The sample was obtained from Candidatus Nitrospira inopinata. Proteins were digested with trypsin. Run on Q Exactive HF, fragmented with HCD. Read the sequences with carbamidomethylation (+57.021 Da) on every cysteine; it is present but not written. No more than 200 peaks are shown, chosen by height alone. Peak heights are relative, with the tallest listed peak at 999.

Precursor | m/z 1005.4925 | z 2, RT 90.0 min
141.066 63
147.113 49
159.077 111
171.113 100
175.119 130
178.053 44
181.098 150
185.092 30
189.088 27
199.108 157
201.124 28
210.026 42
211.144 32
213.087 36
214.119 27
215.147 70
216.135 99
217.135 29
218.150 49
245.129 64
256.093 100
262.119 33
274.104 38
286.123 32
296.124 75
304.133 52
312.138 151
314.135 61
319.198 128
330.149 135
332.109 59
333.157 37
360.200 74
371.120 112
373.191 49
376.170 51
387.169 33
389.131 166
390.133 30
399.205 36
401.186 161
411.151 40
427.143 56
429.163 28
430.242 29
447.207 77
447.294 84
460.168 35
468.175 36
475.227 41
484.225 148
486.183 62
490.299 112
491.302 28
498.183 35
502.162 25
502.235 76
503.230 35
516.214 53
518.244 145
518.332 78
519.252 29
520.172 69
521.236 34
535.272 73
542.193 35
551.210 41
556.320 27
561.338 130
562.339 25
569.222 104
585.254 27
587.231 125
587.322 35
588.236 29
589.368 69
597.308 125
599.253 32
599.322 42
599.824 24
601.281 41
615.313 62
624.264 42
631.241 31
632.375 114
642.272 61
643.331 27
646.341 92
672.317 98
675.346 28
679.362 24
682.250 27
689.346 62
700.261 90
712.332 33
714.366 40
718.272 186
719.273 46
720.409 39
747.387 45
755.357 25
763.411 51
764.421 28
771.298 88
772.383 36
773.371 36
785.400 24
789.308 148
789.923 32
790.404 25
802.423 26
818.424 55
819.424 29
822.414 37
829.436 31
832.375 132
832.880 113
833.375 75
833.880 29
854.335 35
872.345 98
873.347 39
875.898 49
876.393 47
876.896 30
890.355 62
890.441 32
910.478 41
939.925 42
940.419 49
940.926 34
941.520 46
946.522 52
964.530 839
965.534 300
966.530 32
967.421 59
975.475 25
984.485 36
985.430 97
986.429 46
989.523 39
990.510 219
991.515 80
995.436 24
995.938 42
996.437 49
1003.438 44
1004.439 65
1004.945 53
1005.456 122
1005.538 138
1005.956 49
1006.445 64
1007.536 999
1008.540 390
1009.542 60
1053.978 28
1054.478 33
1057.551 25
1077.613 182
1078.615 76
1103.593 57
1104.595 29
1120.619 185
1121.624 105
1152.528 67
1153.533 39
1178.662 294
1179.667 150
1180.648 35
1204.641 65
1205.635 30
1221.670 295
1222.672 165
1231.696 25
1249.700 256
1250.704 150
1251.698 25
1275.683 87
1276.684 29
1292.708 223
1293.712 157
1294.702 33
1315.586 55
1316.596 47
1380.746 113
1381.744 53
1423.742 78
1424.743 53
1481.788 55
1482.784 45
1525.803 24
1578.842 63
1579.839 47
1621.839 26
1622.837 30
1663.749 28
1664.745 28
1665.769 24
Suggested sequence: GTDDPTMATLPFMAAK(+43.01)TAK (90%)
Chemical formula: C86H140N22O29S2
Precursor error: +5.3 ppm
Bonds covered: 17 of 18
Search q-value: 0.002
From protein: Uncharacterized protein (NITINOP_0637, A0A0S4KME0)
Protein's organism: Candidatus Nitrospira
Order not fixed by the main ion series: G1-T2
Explained peaks:
147.113: y(1)+
218.150: y(2)+
319.198: y(3)+
490.299: y(4)+
561.338: y(5)+
632.375: y(6)+
763.411: y(7)+
910.478: y(8)+
1007.536: y(9)+
1120.619: y(10)+
1221.670: y(11)+
1292.708: y(12)+
1423.742: y(13)+
1621.839: y(15)+
159.077: b(2)+
274.104: b(3)+
389.131: b(4)+
486.183: b(5)+
587.231: b(6)+
718.272: b(7)+
789.308: b(8)+
890.355: b(9)+
1003.438: b(10)+
201.124: y(2)-NH3+
989.523: y(9)-H2O+
990.510: y(9)-NH3+
1103.593: y(10)-NH3+
1204.641: y(11)-NH3+
1275.683: y(12)-NH3+
802.423: y(15)-H2O++
141.066: b(2)-H2O+
256.093: b(3)-H2O+
371.120: b(4)-H2O+
468.175: b(5)-H2O+
569.222: b(6)-H2O+
700.261: b(7)-H2O+
771.298: b(8)-H2O+
872.345: b(9)-H2O+
985.430: b(10)-H2O+
171.113: int PT-CO
181.098: int PT-H2O
185.092: int DP-CO
199.108: int PT
211.144: int LP
213.087: int DP
217.135: int PF-CO
245.129: int PF
286.123: int TMA-H2O
296.124: int DPT-H2O
304.133: int TMA
312.138: int PTM-H2O
314.135: int DPT
330.149: int PTM
332.109: int TDD
376.170: int PFM
401.186: int PTMA
429.163: int TDDP
447.207: int PFMA
502.235: int PTMAT
518.244: int PFMAA
689.346: int PFMAAK(+43.01)
390.133: b(4)+ iso1
491.302: y(4)+ iso1
519.252: int PFMAA iso1
562.339: y(5)+ iso1
588.236: b(6)+ iso1
719.273: b(7)+ iso1
764.421: y(7)+ iso1
873.347: b(9)-H2O+ iso1
986.429: b(10)-H2O+ iso1
991.515: y(9)-NH3+ iso1
1008.540: y(9)+ iso1
1009.542: y(9)+ iso2
1104.595: y(10)-NH3+ iso1
1121.624: y(10)+ iso1
1205.635: y(11)-NH3+ iso1
1222.672: y(11)+ iso1
1276.684: y(12)-NH3+ iso1
1293.712: y(12)+ iso1
1424.743: y(13)+ iso1
1622.837: y(15)+ iso1